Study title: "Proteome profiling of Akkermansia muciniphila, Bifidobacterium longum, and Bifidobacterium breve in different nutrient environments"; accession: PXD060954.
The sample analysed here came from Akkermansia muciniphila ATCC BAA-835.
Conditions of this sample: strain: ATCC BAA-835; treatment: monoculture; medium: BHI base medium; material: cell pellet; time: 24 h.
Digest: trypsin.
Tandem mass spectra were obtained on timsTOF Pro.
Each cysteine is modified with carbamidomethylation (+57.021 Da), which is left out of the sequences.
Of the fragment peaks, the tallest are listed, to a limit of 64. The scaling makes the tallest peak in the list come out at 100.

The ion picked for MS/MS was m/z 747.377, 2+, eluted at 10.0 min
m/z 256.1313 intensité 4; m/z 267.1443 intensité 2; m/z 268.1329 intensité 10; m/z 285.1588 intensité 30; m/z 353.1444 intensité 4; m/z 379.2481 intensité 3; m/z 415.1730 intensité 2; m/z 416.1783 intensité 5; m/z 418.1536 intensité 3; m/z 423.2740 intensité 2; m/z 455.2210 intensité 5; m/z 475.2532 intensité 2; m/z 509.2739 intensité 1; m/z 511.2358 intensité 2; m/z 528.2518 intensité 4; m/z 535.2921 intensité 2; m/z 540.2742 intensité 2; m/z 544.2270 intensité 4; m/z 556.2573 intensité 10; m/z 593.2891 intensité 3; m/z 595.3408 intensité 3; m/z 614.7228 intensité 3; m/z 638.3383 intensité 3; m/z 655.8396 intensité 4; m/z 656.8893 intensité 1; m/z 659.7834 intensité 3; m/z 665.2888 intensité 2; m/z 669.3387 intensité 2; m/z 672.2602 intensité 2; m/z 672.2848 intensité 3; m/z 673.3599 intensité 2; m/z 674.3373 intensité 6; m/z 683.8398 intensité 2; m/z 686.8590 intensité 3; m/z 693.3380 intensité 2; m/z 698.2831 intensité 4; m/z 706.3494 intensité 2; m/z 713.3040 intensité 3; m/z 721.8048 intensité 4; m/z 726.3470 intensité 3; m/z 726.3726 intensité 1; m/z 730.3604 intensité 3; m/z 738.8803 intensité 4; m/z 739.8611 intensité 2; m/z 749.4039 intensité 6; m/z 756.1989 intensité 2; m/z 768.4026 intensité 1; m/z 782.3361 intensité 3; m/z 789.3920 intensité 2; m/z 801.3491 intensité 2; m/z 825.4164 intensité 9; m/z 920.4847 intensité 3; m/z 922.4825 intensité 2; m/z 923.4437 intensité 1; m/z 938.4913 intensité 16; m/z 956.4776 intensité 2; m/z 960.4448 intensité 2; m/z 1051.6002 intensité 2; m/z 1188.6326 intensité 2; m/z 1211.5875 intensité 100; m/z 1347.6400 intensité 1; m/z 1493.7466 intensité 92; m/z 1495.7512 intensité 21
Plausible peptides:
1) MSSHLIGGHVNDVK | fairly confident, 90%
PTMs: none; Formula: C63H104N20O20S; Explained intensity: 36%; Protein's organism: Akkermansia muciniphila; Residues whose order the peaks leave open: M1-S2, G8-V10, N11-V13
Fragment matches: 475.25 y4, 556.26 b5, 638.34 y12²⁺, 669.34 b6, 673.36 y13-NH3²⁺, 674.34 b13²⁺, 726.37 b7, 738.88 prec-NH3²⁺, 768.40 y7, 825.42 y8, 920.48 y9-H2O, 938.49 y9, 1051.60 y10, 1188.63 y11, 1347.64 b13, 1493.75 prec